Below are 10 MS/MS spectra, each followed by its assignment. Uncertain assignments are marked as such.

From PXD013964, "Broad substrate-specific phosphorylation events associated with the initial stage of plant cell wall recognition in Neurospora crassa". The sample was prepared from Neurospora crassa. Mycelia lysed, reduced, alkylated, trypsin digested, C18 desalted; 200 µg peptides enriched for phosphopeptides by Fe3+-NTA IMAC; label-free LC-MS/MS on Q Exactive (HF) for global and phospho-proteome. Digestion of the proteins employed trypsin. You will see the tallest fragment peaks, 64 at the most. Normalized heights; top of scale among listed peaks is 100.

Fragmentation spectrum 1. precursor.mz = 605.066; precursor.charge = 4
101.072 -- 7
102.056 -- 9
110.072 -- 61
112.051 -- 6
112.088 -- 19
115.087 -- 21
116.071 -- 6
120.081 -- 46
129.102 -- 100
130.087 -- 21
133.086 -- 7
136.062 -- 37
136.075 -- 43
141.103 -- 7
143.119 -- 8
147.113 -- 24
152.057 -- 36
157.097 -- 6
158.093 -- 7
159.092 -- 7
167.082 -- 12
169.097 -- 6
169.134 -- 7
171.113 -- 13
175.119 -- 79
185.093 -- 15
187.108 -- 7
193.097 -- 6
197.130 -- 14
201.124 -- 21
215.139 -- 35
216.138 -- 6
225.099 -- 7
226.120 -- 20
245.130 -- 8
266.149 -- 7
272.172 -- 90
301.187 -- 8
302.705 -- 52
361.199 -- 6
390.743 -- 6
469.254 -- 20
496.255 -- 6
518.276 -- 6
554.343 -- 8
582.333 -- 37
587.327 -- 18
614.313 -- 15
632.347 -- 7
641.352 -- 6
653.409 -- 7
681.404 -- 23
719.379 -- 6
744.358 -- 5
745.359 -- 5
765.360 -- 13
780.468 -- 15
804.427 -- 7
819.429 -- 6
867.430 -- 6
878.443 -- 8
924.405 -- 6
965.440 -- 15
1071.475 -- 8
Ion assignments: y1+ +R = 175.119; y2+ +P = 272.172; b4+ = 469.254; b5+ +I = 582.333; b6+ +V = 681.404; b7+ +V = 780.468; b7++ = 390.743; y1-NH3+ = 158.093; y12-H3PO4++ = 641.352; y16-H3PO4++ = 819.429; b4-H2O++ = 226.120; a5+ = 554.343; a6+ = 653.409; Imm-Q = 101.072; Imm-E = 102.056; Imm-R-NH3 = 112.088
Possible peptides: {"SRPQIVVAADET[+79.9663]LVGSRPSTPR isolated at M+1": 0.35, "SRPQIVVAADETLVGSRPST[+79.9663]PR isolated at M+1": 0.30, "SRPQIVVAADETLVGS[+79.9663]RPSTPR isolated at M+1": 0.10, "SRPQIVVAADETLVGSRPS[+79.9663]TPR isolated at M+1": 0.05, "another sequence or form": 0.20}
Taxon: Neurospora crassa | Measured neutral mass: 2416.235 Da (M+1 peak)

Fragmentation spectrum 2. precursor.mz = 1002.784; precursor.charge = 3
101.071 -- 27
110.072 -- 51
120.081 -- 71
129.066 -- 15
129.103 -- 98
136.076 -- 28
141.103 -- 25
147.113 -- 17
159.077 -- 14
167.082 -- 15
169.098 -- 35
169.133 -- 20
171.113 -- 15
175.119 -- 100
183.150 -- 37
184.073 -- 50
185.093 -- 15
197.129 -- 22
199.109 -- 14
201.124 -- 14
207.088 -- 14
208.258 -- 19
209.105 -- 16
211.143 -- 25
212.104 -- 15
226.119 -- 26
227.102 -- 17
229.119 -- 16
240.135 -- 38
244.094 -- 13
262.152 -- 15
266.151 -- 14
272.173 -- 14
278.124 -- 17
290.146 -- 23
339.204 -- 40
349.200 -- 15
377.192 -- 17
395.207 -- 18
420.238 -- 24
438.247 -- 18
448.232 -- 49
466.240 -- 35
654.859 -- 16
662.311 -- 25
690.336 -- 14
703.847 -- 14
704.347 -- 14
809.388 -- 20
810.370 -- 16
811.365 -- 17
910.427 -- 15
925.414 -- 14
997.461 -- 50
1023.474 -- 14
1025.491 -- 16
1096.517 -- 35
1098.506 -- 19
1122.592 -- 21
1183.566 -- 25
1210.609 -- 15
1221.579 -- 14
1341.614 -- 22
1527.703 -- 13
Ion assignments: y1+ +R = 175.119; y2+ +D = 290.146; y6+ = 662.311; y7+ +F = 809.388; y8+ +T = 910.427; y9+ +S = 997.461; y10+ +V = 1096.517; y11+ +S = 1183.566; y13+ +GT = 1341.614; y15+ +DA = 1527.703; b2+ +IG = 171.113; b4+ +SH = 395.207; b5+ +A = 466.240; b3-H2O+ = 240.135; b4-H2O+ = 377.192; b5-H2O+ = 448.232; b13-H3PO4++ = 690.336; a5+ = 438.247; internal AG-CO = 101.071; internal AG = 129.066; internal AP-CO = 141.103; internal GT = 159.077; internal AP = 169.098; internal PE-CO = 199.109; internal VE-CO = 201.124; internal HA = 209.105; internal PE = 227.102; internal VE = 229.119; internal DAG = 244.094; Imm-H = 110.072; Imm-F = 120.081
Possible peptides: {"IGSHAPEFS[+79.9663]DVEKDAGTSVSTFGSVEDR isolated at M+2": 0.90}
Formula: C124H191N34O51P | Matched intensity: 54% | Cleavages seen: 13 of 27 | Taxon: Neurospora crassa | Measured neutral mass: 3005.330 Da (M+2 peak) | Stretches of unproven order: I1-G2, S3-H4, P6-K13, D14-A15, G16-T17, G23-E26

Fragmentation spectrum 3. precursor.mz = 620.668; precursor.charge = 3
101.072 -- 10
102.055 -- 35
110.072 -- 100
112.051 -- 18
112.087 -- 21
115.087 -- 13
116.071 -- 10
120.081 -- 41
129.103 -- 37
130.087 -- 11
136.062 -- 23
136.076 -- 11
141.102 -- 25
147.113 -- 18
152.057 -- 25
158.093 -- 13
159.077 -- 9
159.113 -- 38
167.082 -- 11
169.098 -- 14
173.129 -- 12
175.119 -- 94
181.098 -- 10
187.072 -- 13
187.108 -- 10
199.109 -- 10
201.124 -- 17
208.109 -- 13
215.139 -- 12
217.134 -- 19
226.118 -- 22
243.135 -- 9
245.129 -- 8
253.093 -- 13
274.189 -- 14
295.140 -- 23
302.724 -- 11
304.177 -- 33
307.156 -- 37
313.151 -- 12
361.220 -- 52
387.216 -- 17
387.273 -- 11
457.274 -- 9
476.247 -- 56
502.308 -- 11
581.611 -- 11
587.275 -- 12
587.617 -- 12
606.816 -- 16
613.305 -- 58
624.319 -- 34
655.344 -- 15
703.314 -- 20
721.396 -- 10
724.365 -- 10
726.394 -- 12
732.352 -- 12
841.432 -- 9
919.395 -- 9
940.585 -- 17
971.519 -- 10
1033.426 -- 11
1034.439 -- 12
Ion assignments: none made
Possible peptides: unidentified
Measured neutral mass: 1858.982 Da

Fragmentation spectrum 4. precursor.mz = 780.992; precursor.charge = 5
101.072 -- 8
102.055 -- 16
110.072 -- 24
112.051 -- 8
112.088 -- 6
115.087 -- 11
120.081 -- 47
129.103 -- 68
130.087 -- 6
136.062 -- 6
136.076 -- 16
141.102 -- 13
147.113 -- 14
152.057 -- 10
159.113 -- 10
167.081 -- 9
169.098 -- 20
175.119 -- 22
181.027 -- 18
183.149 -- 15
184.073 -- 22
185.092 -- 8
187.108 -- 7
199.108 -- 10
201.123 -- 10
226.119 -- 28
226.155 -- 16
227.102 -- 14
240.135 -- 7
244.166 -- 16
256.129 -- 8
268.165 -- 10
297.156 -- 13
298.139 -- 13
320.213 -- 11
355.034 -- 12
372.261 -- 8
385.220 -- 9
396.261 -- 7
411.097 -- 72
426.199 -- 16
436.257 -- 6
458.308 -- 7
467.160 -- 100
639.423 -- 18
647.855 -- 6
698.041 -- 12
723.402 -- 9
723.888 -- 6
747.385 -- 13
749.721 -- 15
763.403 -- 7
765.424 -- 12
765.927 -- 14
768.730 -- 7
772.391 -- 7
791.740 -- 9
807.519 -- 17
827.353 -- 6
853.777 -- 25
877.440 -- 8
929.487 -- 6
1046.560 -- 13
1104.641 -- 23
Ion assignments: y1+ +K = 147.113; y2+ +P = 244.166; y3+ +K = 372.261; y6+ +PAV = 639.423; y6++ = 320.213; y8+ +PA = 807.519; y11+ +PEA = 1104.641; y15++ = 765.424; b4+ = 385.220; y1-H2O+ = 129.103; y1-NH3+ = 130.087; y2-H2O+ = 226.155; b2-NH3+ = 226.119; b3-NH3+ = 297.156; b18-H3PO4++ = 929.487; Imm-Q = 101.072; Imm-E = 102.055; y15++ isotope = 765.927
Possible peptides: {"KNAAPKPSKEPS[+79.9663]VEPSVEANNDPQAEPEAPAPAVKPK isolated at M+2": 0.40, "KNAAPKPS[+79.9663]KEPSVEPSVEANNDPQAEPEAPAPAVKPK isolated at M+2": 0.40, "another sequence or form": 0.20}
Measured neutral mass: 3899.924 Da (M+2 peak)

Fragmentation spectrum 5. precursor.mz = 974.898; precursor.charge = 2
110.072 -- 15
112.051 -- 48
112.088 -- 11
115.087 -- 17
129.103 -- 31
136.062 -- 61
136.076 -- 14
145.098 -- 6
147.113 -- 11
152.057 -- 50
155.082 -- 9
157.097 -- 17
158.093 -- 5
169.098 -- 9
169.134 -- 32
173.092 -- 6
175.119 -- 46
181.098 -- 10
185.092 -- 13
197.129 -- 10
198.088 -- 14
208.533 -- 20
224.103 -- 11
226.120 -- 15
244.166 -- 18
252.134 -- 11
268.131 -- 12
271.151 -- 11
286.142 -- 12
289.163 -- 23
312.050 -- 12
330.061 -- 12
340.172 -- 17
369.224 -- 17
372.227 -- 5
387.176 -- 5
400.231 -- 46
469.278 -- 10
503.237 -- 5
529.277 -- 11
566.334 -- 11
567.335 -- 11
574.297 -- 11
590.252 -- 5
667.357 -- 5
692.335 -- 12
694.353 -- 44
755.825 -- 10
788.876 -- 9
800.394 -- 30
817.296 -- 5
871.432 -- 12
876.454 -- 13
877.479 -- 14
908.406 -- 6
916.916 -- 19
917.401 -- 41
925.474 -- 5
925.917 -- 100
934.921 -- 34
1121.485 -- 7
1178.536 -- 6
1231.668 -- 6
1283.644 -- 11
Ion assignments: y1+ +R = 175.119; b2+ +RN = 271.151; y1-NH3+ = 158.093; b3-H3PO4+ = 340.172; b4-H3PO4+ = 503.237; parent-H3PO4++ = 925.917; Imm-R-NH3 = 112.088; Imm-Y = 136.076
Possible peptides: {"RNS[+79.9663]YYGTNGPGYYNSR": 0.65, "RNSYYGT[+79.9663]NGPGYYNSR": 0.05, "another sequence or form": 0.30}
Measured neutral mass: 1947.781 Da

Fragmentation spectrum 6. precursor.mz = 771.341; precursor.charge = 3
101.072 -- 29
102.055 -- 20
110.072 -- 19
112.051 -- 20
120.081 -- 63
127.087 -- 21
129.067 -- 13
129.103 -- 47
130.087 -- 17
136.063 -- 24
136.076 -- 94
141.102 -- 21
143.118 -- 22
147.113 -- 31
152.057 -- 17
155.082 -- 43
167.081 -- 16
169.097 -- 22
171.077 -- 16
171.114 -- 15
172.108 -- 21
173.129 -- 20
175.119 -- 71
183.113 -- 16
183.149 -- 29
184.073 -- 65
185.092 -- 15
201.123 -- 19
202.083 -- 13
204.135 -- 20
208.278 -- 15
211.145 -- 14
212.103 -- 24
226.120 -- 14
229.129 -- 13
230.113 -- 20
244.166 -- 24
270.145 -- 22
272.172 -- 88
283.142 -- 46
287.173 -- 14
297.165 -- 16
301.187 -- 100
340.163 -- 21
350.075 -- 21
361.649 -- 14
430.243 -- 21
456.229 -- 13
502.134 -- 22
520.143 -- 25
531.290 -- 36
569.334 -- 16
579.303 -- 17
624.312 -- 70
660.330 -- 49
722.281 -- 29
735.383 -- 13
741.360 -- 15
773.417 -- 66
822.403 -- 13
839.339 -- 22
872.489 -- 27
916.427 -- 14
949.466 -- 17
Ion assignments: y1+ +R = 175.119; y4+ +GPT = 430.243; y5+ +T = 531.290; y6+ +E = 660.330; y7+ +I = 773.417; y8+ +V = 872.489; y14-H2O++ = 735.383; b3-H3PO4+ = 297.165; b7-H3PO4+ = 839.339; internal GPG = 212.103; internal PGQ = 283.142; internal GPGQ = 340.163; Imm-Q = 101.072; Imm-E = 102.055; Imm-F = 120.081; Imm-Y = 136.076
Possible peptides: {"RGT[+79.9663]FDS[+79.9663]LYGPGQVIETGPTR isolated at M+1": 0.55, "RGTFDS[+79.9663]LY[+79.9663]GPGQVIETGPTR isolated at M+1": 0.20, "RGT[+79.9663]FDSLY[+79.9663]GPGQVIETGPTR isolated at M+1": 0.10, "RGT[+79.9663]FDS[+79.9663]LYGPGQ[+0.9840]VIETGPTR": 0.05}
Taxon: Neurospora crassa | Measured neutral mass: 2311.001 Da (M+1 peak)

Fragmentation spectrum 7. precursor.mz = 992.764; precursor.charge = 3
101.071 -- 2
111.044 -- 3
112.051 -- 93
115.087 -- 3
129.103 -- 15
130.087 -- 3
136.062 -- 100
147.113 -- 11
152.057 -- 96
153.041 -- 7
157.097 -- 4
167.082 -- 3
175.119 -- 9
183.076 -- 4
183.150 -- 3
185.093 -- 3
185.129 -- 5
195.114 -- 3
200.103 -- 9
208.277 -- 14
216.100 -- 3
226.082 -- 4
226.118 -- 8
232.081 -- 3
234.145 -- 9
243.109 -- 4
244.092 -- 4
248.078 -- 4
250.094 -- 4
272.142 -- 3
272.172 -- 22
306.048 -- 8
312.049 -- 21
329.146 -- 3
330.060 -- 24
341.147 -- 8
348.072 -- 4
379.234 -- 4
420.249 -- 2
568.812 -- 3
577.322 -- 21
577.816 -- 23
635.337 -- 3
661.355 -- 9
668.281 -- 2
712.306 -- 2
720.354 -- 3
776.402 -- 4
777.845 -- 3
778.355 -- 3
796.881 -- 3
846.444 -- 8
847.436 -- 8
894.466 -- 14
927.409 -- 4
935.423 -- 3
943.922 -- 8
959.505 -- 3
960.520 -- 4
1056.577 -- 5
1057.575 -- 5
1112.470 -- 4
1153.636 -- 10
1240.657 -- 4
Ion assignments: y1+ +K = 147.113; y8+ = 846.444; y10+ +PI = 1056.577; y11+ +P = 1153.636; y11++ = 577.322; y12+ +S = 1240.657; b2+ +AQ = 200.103; b3+ +E = 329.146; y1-H2O+ = 129.103; y1-NH3+ = 130.087; y11-NH3++ = 568.812; b2-NH3+ = 183.076; Imm-Q = 101.071; y10+ isotope = 1057.575
Possible peptides: {"AQETTRDGSDS[+79.9663]PSGS[+79.9663]VSPPIANGTNNKK isolated at M+1": 0.15, "AQETTRDGSDS[+79.9663]PSGSVS[+79.9663]PPIANGTNNKK isolated at M+1": 0.10, "AQET[+79.9663]TRDGSDS[+79.9663]PSGSVSPPIANGTNNKK isolated at M+1": 0.10, "AQETTRDGS[+79.9663]DS[+79.9663]PSGSVSPPIANGTNNKK isolated at M+1": 0.05, "another sequence or form": 0.60}
Measured neutral mass: 2975.270 Da (M+1 peak)

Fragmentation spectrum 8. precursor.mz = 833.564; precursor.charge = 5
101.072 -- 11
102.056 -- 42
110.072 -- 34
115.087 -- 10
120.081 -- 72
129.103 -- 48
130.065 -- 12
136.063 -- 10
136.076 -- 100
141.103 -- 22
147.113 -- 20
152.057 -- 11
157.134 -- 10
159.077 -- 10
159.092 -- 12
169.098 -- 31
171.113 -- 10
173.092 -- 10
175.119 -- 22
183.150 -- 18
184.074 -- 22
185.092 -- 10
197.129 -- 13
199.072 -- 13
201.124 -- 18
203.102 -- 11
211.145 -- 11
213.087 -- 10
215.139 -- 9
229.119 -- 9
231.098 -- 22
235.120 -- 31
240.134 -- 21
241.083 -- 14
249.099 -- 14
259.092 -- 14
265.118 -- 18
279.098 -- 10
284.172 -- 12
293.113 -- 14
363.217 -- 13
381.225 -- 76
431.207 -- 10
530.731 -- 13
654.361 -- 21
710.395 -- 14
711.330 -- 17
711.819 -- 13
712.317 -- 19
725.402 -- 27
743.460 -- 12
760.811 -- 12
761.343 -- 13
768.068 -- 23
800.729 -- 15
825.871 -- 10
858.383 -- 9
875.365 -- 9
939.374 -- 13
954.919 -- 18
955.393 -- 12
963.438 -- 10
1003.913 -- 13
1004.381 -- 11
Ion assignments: y1+ +K = 147.113; y2+ +H = 284.172; y3+ +P = 381.225; y6+ +SSV = 654.361; y7+ +A = 725.402; y17++ = 963.438; y1-H2O+ = 129.103; y3-H2O+ = 363.217; y17-NH3++ = 954.919; b2-NH3+ = 249.099; b13-NH3++ = 760.811; b16-NH3++ = 939.374; b17-NH3++ = 1003.913; a1+ = 101.072; Imm-E = 102.056; Imm-H = 110.072; Imm-Y = 136.076
Possible peptides: {"QHLS[+79.9663]PGRGHDNEEVEEEITEYEGDYDTDIASSVPHK isolated at M+1": 0.45, "QHLSPGRGHDNEEVEEEITEYEGDY[+79.9663]DTDIASSVPHK isolated at M+1": 0.05, "another sequence or form": 0.50}
Measured neutral mass: 4162.784 Da (M+1 peak)

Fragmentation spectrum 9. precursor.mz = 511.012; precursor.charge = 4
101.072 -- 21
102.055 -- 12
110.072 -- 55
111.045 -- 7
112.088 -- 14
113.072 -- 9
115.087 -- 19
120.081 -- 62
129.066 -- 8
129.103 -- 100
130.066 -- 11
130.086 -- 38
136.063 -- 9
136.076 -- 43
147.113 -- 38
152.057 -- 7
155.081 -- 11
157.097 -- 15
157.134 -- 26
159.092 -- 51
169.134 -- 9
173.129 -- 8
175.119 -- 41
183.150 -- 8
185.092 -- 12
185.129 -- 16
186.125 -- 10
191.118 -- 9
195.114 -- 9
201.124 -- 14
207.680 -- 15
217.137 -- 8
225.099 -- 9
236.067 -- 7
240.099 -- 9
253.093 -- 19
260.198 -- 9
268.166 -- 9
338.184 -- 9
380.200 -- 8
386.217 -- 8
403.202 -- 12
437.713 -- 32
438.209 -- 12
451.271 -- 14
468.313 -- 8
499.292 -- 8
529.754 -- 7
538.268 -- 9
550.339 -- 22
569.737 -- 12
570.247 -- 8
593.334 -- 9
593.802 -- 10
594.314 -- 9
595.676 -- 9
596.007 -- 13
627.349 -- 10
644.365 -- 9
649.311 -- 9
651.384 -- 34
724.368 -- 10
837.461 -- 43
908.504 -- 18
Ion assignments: none made
Possible peptides: unknown
Measured neutral mass: 2040.019 Da

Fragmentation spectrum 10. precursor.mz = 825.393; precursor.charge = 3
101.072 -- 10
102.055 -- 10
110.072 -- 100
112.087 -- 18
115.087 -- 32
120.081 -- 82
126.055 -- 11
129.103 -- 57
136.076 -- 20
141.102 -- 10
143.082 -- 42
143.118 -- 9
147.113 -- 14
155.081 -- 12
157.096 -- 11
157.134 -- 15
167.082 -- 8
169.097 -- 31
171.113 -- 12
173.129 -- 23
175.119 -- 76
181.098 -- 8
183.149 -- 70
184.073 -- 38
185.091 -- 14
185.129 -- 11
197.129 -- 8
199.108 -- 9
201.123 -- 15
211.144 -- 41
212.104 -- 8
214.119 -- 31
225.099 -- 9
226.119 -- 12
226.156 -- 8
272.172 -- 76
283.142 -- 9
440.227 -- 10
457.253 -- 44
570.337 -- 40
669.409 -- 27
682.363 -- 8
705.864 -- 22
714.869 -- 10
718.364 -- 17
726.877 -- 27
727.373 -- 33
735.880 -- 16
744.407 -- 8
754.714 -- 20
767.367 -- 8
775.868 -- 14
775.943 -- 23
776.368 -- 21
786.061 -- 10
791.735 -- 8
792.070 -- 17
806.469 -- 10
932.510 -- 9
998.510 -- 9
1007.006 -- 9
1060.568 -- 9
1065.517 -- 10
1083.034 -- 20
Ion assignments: y1+ +R = 175.119; y2+ +P = 272.172; y12++ = 767.367; b2+ +LP = 211.144; y6-H3PO4+ = 682.363; y8-H3PO4+ = 932.510; y9-H3PO4+ = 1060.568; y12-H3PO4++ = 718.364; y21-H3PO4++ = 1083.034; a2+ = 183.149; internal AAA = 214.119; Imm-Q = 101.072; Imm-H = 110.072; Imm-R-NH3 = 112.087
Possible peptides: {"LPPSGSSAAATTHHQHLNLNS[+79.9663]PR isolated at M+1": 0.90}
Formula: C101H162N35O36P | Matched intensity: 34% | Cleavages seen: 4 of 22 | Taxon: Neurospora crassa | Measured neutral mass: 2473.157 Da (M+1 peak) | Stretches of unproven order: L1-P2, P3-T11, T12-S21